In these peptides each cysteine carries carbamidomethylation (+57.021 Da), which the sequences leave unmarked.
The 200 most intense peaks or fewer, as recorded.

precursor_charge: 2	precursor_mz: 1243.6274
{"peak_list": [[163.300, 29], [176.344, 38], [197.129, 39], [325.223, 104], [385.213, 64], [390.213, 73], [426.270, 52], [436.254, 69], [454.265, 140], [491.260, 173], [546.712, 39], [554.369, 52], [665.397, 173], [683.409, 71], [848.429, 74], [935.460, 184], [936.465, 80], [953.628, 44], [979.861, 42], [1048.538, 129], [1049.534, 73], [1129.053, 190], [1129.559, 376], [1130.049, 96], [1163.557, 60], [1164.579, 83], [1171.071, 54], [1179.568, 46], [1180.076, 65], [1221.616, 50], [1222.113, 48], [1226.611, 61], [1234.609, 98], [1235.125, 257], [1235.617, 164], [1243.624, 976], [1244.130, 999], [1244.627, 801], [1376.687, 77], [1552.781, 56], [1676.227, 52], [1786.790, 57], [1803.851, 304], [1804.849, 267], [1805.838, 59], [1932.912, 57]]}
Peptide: KTPVKEPNSENVDISSGGGVTGWK, probability 99%
Modifications: none; Molecular formula: C107H172N30O38; Precursor mass error: -1.9 ppm; Matched intensity: 89%; Organism: Homo sapiens; Observed mass: 2485.240 Da; Order not shown by the fragments: P3-V4, P7-E10, N11-V12, S16-V20, G22-K24
Peak annotations:
internal-PV 197.129
internal-PVK 325.223
y3+ 390.213
b4+ 426.270
internal-PVKE 454.265
y4+ 491.260
b5+ 554.369
b6-H2O+ 665.397
b6+ 683.409
y9+ 848.429
y10+ 935.460
y10+ 13C 936.465
y11+ 1048.538
y11+ 13C 1049.534
y22++ 1129.053
y22++ 13C 1129.559
y12+ 1163.557
y23-NH3++ 1171.071
y23++ 1179.568
y23++ 13C 1180.076
precursor-H2O++ 1234.609
precursor-NH3++ 1235.125
precursor-NH3++ 13C 1235.617
precursor++ 1243.624
precursor++ 13C 1244.130
precursor++ 13C2 1244.627
y14+ 1376.687
y18-NH3+ 1786.790
y18+ 1803.851
y18+ 13C 1804.849
y18+ 13C2 1805.838
y19+ 1932.912

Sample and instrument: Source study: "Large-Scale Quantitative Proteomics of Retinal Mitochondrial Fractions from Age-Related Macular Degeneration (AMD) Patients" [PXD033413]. Biological source: Homo sapiens. Sample conditions: material: retinal pigment epithelium, organelle-enriched fraction; clinical group: early AMD (Minnesota Grading System stage 2). The digesting enzyme was trypsin. Spectra from Orbitrap Fusion Lumos.